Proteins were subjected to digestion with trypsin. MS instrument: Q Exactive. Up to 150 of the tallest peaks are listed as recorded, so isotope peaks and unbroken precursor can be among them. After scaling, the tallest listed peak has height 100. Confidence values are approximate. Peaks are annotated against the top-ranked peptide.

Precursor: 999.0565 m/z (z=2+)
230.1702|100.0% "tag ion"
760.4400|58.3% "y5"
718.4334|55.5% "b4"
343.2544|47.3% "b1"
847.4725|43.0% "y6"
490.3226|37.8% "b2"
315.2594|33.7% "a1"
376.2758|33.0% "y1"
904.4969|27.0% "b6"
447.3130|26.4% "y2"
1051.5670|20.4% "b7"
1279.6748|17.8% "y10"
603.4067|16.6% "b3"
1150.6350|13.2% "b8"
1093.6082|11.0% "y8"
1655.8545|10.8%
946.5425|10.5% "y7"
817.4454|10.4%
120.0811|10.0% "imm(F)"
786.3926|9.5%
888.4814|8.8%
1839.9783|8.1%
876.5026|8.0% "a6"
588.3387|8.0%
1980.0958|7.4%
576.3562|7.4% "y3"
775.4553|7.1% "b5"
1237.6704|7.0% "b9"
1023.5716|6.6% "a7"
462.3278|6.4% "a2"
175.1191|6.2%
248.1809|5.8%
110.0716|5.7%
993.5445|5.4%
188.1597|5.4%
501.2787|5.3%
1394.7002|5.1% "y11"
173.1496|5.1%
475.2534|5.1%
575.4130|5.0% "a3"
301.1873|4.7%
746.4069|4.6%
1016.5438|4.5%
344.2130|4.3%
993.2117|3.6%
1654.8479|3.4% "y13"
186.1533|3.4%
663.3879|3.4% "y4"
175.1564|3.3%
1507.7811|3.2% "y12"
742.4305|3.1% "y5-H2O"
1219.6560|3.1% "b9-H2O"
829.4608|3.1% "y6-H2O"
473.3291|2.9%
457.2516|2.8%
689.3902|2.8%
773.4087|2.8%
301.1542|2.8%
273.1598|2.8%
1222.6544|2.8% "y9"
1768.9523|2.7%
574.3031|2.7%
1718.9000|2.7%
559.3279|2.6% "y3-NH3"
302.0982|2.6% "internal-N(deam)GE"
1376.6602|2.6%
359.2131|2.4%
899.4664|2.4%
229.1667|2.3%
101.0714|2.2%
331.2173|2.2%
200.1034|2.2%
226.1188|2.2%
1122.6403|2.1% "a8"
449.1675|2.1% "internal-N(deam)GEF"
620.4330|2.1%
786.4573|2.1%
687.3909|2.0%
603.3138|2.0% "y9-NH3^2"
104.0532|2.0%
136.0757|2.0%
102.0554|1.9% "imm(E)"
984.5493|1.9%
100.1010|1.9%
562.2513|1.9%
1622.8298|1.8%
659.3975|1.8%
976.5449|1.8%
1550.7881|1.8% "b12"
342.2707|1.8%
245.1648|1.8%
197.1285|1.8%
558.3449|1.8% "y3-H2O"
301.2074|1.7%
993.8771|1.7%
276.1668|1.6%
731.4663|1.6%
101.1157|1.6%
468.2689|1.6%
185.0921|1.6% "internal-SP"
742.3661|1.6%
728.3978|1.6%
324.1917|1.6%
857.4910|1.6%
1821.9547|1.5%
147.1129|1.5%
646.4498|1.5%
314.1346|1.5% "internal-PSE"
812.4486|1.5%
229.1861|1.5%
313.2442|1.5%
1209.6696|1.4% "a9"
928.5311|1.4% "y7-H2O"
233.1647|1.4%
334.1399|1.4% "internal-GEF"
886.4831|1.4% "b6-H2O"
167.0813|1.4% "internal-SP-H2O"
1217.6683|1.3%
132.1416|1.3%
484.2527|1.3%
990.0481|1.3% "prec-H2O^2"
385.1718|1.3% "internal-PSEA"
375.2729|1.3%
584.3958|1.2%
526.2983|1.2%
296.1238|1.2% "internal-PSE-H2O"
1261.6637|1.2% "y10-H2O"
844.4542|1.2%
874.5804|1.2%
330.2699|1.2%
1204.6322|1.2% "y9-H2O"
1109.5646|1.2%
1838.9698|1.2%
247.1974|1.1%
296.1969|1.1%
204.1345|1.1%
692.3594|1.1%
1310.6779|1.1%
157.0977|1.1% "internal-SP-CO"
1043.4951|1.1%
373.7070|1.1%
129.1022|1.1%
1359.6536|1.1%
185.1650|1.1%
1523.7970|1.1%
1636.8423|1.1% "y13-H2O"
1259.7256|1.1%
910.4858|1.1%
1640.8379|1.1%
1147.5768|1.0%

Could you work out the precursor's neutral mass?
1996.098 Da, i.e. (m/z − 1.00728) × 2.

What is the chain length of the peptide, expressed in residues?
It has 14 residues.

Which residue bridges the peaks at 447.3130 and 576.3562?
The separation is 129.0432, consistent with glutamate (E) at residue mass 129.0426.

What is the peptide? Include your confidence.
(tmt)-IFLN(deam)GEFVSPSEAK(tmt) (confidence 0.99)

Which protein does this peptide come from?
D-alanine aminotransferase (dat, P63511), residues 4 to 17.

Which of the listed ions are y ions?
y1, y2, y3, y4, y5, y6, y7, y8, y9, y10, y11, y12 and y13.

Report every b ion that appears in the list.
b1, b2, b3, b4, b5, b6, b7, b8, b9 and b12.